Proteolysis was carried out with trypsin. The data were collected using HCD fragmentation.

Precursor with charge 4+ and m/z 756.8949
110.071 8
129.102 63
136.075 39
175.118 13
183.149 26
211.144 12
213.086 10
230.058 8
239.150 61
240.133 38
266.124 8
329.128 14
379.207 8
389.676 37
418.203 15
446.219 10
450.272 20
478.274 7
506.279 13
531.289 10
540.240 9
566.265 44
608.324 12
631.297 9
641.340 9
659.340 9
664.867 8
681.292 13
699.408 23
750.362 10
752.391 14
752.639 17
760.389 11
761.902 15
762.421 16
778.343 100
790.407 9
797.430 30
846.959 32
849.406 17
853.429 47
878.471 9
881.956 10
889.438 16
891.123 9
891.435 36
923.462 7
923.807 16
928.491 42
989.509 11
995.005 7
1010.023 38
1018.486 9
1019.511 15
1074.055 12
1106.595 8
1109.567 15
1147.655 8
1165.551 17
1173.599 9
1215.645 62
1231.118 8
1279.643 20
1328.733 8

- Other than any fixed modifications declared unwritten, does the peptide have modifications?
  The answer is no.

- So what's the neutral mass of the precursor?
  3023.550 Da, i.e. (m/z − 1.00728) × 4.

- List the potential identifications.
  QKPLPDGAAQYYVAGHLPVKLPDYNNR
Reliability: high
Not ruled out: -

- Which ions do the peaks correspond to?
  110.071 -> immonium H, 136.075 -> immonium Y, 175.118 -> y1, 183.149 -> internal PL-CO, 211.144 -> internal PL, 213.086 -> internal PD, 239.150 -> b2-H2O, 240.133 -> b2-NH3, 266.124 -> internal AGH, 379.207 -> internal AGHL, 389.676 -> y6++, 446.219 -> y7++, 450.272 -> b4-NH3, 540.240 -> internal PDGAAQ, 566.265 -> y4, 608.324 -> y10++, 664.867 -> y11++, 681.292 -> y5, 752.391 -> parent-H2O++++, 752.639 -> parent-NH3++++, 761.902 -> y13++, 778.343 -> y6, 790.407 -> b8-NH3, 797.430 -> y14++, 846.959 -> y15++, 853.429 -> y23+++, 878.471 -> b9, 891.123 -> y24+++, 891.435 -> y7, 928.491 -> y16++, 989.509 -> b10-NH3, 995.005 -> b19-NH3++, 1010.023 -> y17++, 1074.055 -> y18++, 1109.567 -> y19++, 1173.599 -> y21++, 1215.645 -> y10, 1231.118 -> y22++, 1279.643 -> y23++, 1328.733 -> y11

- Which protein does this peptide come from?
  WD and tetratricopeptide repeats protein 1 (WDTC1, Q8N5D0), residues 239 to 265.

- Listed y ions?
  y1, y4, y5, y6, y7, y10, y11, y13, y14, y15, y16, y17, y18, y19, y21, y22, y23 and y24.

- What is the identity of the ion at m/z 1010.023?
  The annotation at m/z 1010.023 is y17++, which stands for the last 17 residues (YYVAGHLPVKLPDYNNR), charge 2+.